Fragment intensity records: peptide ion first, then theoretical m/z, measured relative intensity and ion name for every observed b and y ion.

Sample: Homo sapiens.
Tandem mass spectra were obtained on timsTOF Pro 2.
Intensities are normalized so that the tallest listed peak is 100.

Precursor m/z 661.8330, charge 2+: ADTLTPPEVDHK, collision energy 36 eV
284.172	12	y2
288.119	92	b3
399.199	38	y3
401.203	24	b4
502.251	70	b5
599.304	38	b6
627.310	21	y5
724.362	56	y6
821.415	100	y7
922.463	31	y8
924.467	28	b9
1035.547	40	y9
1039.494	7	b10
1136.595	30	y10

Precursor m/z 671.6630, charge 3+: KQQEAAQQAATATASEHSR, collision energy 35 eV
399.210	21	y3
456.730	57	b8 2+
480.231	55	y9 2+
492.249	16	b9 2+
515.749	56	y10 2+
527.767	54	b10 2+
528.253	42	y4
578.291	48	b11 2+
615.284	27	y5
656.336	44	b6
686.322	6	y6
699.852	58	b14 2+
714.845	49	y14 2+
750.363	51	y15 2+
784.395	59	b7
787.369	54	y7
858.406	29	y8
876.419	37	b17 2+
878.914	35	y17 2+
912.453	19	b8
959.454	33	y9
983.490	45	b9
1030.491	100	y10
1054.528	16	b10
1101.528	29	y11
1155.575	32	b11
1229.587	5	y12
1428.683	31	y14

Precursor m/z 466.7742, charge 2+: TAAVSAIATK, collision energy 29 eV
244.129	29	b3
248.160	19	y2
319.198	41	y3
343.198	17	b4
430.230	27	b5
432.282	21	y4
501.267	30	b6
503.319	51	y5
590.351	100	y6
614.351	17	b7
689.419	50	y7
760.456	79	y8
831.493	40	y9

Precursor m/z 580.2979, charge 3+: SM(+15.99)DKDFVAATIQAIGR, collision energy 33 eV
345.224	45	y3
416.262	36	y4
455.702	58	b8 2+
544.320	89	y5
593.224	58	b5
657.404	49	y6
740.292	65	b6
758.452	48	y7
829.489	79	y8
839.360	47	b7
900.526	41	y9
910.398	81	b8
981.435	100	b9
1082.482	29	b10

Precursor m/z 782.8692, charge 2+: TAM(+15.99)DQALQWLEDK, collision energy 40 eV
262.140	71	y2
320.127	56	b3
391.182	78	y3
435.154	66	b4
504.266	67	y4
563.213	32	b5
634.250	48	b6
690.346	45	y5
747.334	15	b7
818.404	100	y6
875.393	31	b8
931.488	78	y7
1002.525	50	y8
1130.584	46	y9
1174.556	29	b10
1245.611	36	y10
1392.646	48	y11

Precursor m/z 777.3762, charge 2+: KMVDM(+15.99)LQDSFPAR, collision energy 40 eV
343.209	100	y3
474.238	64	b4
490.277	30	y4
621.273	53	b5
692.336	68	y6
734.358	64	b6
820.395	82	y7
862.416	51	b7
933.479	21	y8
977.443	79	b8
1064.475	95	b9
1195.541	77	y10
1308.596	43	b11
1425.650	46	y12

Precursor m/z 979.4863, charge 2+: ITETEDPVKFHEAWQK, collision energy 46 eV
461.251	85	y3
532.288	83	y4
574.272	88	b5
661.330	77	y5
689.299	95	b6
798.389	70	y6
945.458	100	y7
1269.674	94	y10
1426.685	74	b12

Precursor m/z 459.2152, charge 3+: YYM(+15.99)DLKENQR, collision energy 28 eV
303.178	47	y2
327.134	59	b2
394.225	99	y6 2+
417.220	34	y3
451.738	63	y7 2+
525.256	50	y8 2+
546.263	76	y4
589.196	43	b4
606.788	74	y9 2+
674.358	100	y5
787.442	31	y6
902.469	51	y7
1049.504	20	y8

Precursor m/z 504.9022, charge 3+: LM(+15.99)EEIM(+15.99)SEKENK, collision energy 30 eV
261.127	35	b2
390.169	100	b3
390.198	66	y3
497.747	75	y8 2+
518.293	15	y4
519.212	49	b4
562.269	30	y9 2+
626.775	37	b10 2+
626.790	81	y10 2+
632.296	58	b5
647.336	34	y5
700.308	65	y11 2+
734.368	52	y6
881.403	51	y7
994.487	60	y8
1123.530	20	y9
1252.573	17	y10